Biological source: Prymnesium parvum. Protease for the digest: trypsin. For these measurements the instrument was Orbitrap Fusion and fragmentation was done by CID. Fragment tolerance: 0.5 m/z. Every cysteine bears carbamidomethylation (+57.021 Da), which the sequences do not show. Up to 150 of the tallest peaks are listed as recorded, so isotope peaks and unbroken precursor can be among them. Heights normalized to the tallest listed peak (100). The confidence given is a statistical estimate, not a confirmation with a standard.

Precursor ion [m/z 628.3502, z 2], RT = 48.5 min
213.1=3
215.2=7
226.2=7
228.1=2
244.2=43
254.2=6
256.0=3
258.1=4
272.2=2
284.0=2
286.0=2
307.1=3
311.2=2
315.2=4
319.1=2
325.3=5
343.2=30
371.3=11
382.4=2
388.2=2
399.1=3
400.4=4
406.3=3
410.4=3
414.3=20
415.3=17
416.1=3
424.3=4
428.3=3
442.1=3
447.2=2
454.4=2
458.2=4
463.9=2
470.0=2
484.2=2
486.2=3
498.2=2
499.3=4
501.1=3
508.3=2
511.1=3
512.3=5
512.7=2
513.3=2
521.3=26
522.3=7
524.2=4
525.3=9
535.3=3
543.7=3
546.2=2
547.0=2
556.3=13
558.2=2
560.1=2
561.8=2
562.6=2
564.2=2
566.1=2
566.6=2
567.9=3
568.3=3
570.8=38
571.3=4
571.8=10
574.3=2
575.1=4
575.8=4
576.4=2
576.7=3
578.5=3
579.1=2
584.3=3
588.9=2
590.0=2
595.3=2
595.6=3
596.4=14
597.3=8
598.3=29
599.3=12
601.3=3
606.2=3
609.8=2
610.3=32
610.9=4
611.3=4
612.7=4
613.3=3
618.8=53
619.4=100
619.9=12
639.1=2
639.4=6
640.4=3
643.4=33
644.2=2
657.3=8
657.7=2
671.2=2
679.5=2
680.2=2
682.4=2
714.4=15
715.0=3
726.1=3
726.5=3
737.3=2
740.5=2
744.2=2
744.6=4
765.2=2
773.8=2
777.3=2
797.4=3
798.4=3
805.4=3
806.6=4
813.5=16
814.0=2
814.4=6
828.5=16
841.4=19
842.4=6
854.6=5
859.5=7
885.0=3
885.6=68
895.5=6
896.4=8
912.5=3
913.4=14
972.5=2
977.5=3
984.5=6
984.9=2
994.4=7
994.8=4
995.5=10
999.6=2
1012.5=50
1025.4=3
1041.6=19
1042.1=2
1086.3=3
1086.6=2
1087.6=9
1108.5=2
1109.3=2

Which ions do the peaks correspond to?
343.2 y3, 499.3 y5, 556.3 y6, 643.4 y7, 714.4 y8, 828.5 y9, 885.6 y10, 1041.6 y12, 521.3 y12++, 215.2 b2, 272.2 b3, 371.3 b4, 428.3 b5, 613.3 b7, 913.4 b11, 1012.5 b12, 226.2 y2-H2O, 325.3 y3-H2O, 424.3 y4-H2O, 254.2 b3-H2O, 525.3 b6-NH3, 596.4 b7-NH3, 682.4 b8-H2O, 797.4 b10-NH3, 895.5 b11-H2O, 896.4 b11-NH3, 995.5 b12-NH3, 244.2 y2 or a3, 619.4 parent-H2O++

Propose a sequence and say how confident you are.
LTGVGNASGGVVPK
P(correct): 99%